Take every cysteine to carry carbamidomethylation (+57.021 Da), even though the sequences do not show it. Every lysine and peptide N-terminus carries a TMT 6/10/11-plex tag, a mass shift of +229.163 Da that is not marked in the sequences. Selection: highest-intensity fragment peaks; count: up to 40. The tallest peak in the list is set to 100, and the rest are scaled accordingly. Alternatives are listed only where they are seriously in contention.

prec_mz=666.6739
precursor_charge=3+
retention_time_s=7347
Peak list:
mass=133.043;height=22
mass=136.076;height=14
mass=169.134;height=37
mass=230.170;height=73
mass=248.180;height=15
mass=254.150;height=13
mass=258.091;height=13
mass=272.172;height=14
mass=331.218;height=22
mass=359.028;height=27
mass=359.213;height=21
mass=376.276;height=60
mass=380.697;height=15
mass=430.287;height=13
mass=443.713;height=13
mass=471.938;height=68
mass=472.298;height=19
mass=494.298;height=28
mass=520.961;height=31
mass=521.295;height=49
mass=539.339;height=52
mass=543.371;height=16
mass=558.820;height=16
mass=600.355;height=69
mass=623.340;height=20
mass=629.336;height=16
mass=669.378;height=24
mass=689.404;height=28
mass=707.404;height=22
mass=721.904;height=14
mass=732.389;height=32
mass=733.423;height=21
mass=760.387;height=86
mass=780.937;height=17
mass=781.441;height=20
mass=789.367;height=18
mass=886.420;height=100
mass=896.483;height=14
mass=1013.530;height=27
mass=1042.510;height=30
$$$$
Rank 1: ELQCPVGVPCQQTPR, probability 0.99
Chemical formula: C81[13C]4H141N24[15N]O26S2; Cleavages seen: 10 of 14; Organism: Homo sapiens; Precursor neutral mass: 1997.000 Da; Order not shown by the fragments: P5-V6, Q11-T13, P14-R15
Peak labels: 133.043 imm C(cam), 230.170 intact tag, 254.150 int(PVG), 272.172 y2, 331.218 a1, 359.213 b1, 443.713 y7^2+, 472.298 b2, 600.355 b3, 629.336 y5, 732.389 a4, 760.387 b4, 789.367 y6, 886.420 y7, 1013.530 b7, 1042.510 y9

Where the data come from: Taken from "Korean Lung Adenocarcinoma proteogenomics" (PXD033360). The sample was taken from Homo sapiens. Enzymatic digestion was performed using trypsin. Setup: Q Exactive, HCD.